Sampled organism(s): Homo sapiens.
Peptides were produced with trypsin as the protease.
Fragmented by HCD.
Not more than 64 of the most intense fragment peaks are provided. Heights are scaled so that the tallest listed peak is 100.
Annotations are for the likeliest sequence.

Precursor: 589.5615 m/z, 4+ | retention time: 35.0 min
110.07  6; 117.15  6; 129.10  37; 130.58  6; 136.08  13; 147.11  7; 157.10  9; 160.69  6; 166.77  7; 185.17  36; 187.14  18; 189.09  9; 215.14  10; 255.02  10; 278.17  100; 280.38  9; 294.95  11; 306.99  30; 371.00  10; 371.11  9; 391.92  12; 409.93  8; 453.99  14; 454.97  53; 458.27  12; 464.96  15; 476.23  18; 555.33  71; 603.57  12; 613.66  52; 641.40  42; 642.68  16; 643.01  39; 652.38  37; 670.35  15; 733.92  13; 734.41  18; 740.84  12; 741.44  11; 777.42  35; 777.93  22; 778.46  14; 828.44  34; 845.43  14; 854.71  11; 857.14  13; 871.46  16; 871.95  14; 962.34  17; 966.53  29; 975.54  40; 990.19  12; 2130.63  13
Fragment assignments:
458.27  y4
555.33  y5
278.17  y5 2+
741.44  y7
975.54  y9
652.38  y12 2+
733.92  y13 2+
777.42  y14 2+
871.46  y16 2+
613.66  y17 3+
642.68  y18 3+
110.07  Imm-H
136.08  Imm-Y
Possible identities:
1. QSTISPSTSYSLKPHSVPPVSR | 90%
Modifications: none | Formula: C103H167N29O34 | Error: -2.6 ppm | Matched intensity: 38% | Bonds covered: 10 of 21 | Protein match: MAX gene-associated protein (MGA, Q8IWI9) | Species: Homo sapiens | Order taken from the database: Q1-I4, S7-T8, S11-K13, P14-H15, S16-V17, P19-R22